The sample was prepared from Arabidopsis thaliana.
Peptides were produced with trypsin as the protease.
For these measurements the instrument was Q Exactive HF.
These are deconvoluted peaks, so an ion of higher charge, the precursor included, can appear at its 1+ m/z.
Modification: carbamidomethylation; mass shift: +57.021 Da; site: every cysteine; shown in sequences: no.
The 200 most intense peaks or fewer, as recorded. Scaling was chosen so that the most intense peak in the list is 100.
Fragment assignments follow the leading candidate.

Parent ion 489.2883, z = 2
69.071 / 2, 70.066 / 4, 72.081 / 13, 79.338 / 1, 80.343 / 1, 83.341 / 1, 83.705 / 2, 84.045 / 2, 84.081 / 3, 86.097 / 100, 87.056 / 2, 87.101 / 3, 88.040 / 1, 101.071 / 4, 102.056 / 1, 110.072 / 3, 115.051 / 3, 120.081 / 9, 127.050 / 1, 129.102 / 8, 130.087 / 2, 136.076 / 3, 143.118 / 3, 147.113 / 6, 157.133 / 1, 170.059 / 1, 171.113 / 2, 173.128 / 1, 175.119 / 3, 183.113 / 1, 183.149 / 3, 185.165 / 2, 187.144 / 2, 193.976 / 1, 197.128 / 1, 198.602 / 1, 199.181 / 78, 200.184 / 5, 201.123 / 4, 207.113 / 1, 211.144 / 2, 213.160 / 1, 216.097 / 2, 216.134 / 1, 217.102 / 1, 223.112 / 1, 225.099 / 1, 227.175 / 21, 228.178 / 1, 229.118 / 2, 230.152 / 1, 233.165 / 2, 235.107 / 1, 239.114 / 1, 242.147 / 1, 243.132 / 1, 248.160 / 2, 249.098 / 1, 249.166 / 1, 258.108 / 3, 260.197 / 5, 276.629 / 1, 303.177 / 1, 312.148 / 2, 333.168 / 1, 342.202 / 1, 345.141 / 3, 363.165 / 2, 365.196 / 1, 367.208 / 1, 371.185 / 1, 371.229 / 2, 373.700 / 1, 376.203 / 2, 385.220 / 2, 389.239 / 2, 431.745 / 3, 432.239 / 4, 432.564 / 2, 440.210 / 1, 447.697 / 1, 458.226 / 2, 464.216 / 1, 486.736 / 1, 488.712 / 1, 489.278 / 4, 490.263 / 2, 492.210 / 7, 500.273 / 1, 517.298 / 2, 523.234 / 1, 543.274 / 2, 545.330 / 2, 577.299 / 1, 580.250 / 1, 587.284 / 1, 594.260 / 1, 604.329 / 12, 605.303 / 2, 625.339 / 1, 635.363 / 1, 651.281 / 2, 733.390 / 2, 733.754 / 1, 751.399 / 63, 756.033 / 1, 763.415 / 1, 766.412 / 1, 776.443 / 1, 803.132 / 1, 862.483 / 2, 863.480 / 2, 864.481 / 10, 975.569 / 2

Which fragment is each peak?
147.113 y1 | 260.197 y2 | 389.239 y3 | 517.298 y4 | 604.329 y5 | 751.399 y6 | 376.203 y6²⁺ | 864.481 y7 | 227.175 b2 | 129.102 y1-H2O | 130.087 y1-NH3 | 371.229 y3-H2O | 500.273 y4-NH3 | 733.390 y6-H2O | 199.181 a2 | 207.113 int FS-CO | 216.097 int SQ | 235.107 int FS | 243.132 int EL | 258.108 int QE | 345.141 int SQE | 363.165 int FSQ | 458.226 int SQEL | 492.210 int FSQE | 84.045 imm(E-H2O) | 84.081 imm(K-NH3) | 86.097 imm(L/I) | 101.071 imm(Q) | 102.056 imm(E) | 120.081 imm(F) | 87.101 imm(L/I)+i | 200.184 a2+i | 217.102 int SQ+i | 228.178 b2+i

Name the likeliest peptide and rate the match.
IIFSQELK [0.99]